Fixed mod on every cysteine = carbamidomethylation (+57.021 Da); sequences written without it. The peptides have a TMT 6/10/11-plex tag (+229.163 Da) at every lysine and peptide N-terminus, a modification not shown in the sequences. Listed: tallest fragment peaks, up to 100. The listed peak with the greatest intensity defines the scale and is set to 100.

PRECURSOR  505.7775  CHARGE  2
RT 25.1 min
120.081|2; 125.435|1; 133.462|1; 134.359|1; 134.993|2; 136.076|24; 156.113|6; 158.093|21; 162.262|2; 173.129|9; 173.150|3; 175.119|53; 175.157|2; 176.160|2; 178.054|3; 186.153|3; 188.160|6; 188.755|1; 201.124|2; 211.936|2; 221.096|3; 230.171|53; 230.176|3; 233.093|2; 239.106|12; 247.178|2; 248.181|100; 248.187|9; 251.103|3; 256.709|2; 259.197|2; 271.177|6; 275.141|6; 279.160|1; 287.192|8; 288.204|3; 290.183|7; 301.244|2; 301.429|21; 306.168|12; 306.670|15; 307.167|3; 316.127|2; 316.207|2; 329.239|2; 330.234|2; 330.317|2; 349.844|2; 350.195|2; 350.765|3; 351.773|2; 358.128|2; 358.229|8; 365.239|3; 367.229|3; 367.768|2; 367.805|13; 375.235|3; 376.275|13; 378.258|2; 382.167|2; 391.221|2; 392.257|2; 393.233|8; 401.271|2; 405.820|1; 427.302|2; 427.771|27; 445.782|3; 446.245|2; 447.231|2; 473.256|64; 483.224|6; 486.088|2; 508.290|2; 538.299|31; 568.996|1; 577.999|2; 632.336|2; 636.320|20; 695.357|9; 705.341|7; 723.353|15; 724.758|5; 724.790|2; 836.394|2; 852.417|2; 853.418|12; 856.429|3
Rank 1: GADYSLR
Certainty: 98%
Could also be: none
Mods: only the fixed ones; Chemical formula: C41[13C]4H72N11[15N]O14; Matched intensity: 45%; Cleavages seen: 6 of 6; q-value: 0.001; Species: Mus musculus; Neutral mass: 1009.540 Da; Order not shown by the fragments: none
Peak assignments: immonium Y 136.076, y1-NH3 158.093, y1 175.119, whole tag 230.171, a1 259.197, y2-NH3 271.177, b1 287.192, y2 288.204, a2 330.234, b2 358.229, y3 375.235, b3 473.256, y4 538.299, b4 636.320, a5 695.357, b5-H2O 705.341, b5 723.353

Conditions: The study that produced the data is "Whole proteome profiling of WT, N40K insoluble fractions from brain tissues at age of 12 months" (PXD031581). The sample material stems from Mus musculus. The sample: run type: fraction series; material: hippocampus; time: 12 months of age; extract: RIPA-insoluble fraction (8 M urea, 2% SDS); tmt mix: wild type and N40K transgenic; fraction: 32. Cleaved with trypsin. Recorded with HCD fragmentation (instrument: Q Exactive HF).